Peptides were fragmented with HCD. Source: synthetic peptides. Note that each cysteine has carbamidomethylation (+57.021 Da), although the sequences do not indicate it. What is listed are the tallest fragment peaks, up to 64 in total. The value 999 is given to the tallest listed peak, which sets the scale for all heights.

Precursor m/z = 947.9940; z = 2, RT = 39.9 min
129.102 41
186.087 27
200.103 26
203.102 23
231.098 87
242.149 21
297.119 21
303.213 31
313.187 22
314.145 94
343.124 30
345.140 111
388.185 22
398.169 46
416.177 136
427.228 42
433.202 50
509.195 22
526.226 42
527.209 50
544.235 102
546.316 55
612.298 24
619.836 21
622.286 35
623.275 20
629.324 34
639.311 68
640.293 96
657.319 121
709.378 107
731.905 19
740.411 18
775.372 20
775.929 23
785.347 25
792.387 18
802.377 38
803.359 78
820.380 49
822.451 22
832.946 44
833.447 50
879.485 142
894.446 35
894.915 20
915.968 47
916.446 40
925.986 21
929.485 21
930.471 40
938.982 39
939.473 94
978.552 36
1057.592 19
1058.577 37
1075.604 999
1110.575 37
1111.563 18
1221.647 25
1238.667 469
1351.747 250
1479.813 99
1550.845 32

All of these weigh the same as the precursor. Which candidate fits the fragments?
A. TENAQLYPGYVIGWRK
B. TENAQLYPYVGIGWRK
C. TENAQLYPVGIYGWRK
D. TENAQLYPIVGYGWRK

The answer is C.

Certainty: confident
Labelled peaks: 129.102 -> y1-H2O+; 186.087 -> internal NA; 200.103 -> internal AQ; 203.102 -> a2+; 231.098 -> b2+; 242.149 -> internal QL; 303.213 -> y2+; 313.187 -> internal AQL; 314.145 -> internal NAQ; 345.140 -> b3+; 388.185 -> a4+; 398.169 -> b4-H2O+; 416.177 -> b4+; 427.228 -> internal NAQL; 526.226 -> b5-H2O+; 527.209 -> b5-NH3+; 544.235 -> b5+; 546.316 -> y4+; 619.836 -> y10++; 629.324 -> a6+; 639.311 -> b6-H2O+; 640.293 -> b6-NH3+; 657.319 -> b6+; 709.378 -> y5+; 731.905 -> y12-NH3++; 740.411 -> y12++; 775.929 -> y13++; 792.387 -> a7+; 802.377 -> b7-H2O+; 803.359 -> b7-NH3+; 820.380 -> b7+; 822.451 -> y6+; 832.946 -> y14++; 833.447 -> y14++ M+1; 879.485 -> y7+; 938.982 -> parent-H2O++; 939.473 -> parent-NH3++; 978.552 -> y8+; 1058.577 -> y9-NH3+; 1075.604 -> y9+; 1221.647 -> y10-NH3+; 1238.667 -> y10+; 1351.747 -> y11+; 1479.813 -> y12+; 1550.845 -> y13+